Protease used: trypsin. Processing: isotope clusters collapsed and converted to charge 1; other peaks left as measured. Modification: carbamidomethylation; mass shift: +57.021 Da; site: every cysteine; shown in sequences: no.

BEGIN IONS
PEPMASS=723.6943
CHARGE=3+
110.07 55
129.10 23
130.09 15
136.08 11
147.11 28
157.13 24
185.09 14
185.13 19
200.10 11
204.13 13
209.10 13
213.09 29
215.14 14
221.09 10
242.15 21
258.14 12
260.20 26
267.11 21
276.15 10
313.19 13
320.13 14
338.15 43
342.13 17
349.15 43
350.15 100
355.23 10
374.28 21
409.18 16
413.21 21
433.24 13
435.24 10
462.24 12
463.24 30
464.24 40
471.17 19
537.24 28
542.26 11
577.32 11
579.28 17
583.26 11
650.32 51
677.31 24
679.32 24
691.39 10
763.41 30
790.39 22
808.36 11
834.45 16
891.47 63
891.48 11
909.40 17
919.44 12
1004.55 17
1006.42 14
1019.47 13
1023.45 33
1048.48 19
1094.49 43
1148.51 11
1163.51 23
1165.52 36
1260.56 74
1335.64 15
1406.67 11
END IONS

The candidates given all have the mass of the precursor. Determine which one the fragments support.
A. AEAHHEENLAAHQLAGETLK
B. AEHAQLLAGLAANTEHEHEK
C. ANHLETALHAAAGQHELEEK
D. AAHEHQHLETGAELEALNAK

AEHAQLLAGLAANTEHEHEK, listed as B.

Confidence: near certain, 99%
Assigned peaks:
ion	m/z
b9	891.47
H immonium	110.07
b6	650.32
b3	338.15
y9	1094.49
y10	1165.52
y8	1023.45
b7	763.41
b5	537.24
y1	147.11
internal LA-CO	157.13
y5	679.32
y1-H2O	129.10
y3	413.21
internal QL	242.15
internal EH	267.11
internal LA	185.13
y7	909.40
b10	1004.55
b8	834.45
b4	409.18
y1-NH3	130.09
y12	1335.64
y8-NH3	1006.42
b3-H2O	320.13
internal HA	209.10
internal AQL	313.19
y2-H2O	258.14
y4	542.26
y10++	583.26
y13	1406.67
y10-NH3	1148.51
y6	808.36
internal AQ	200.10
y2	276.15
internal QLL	355.23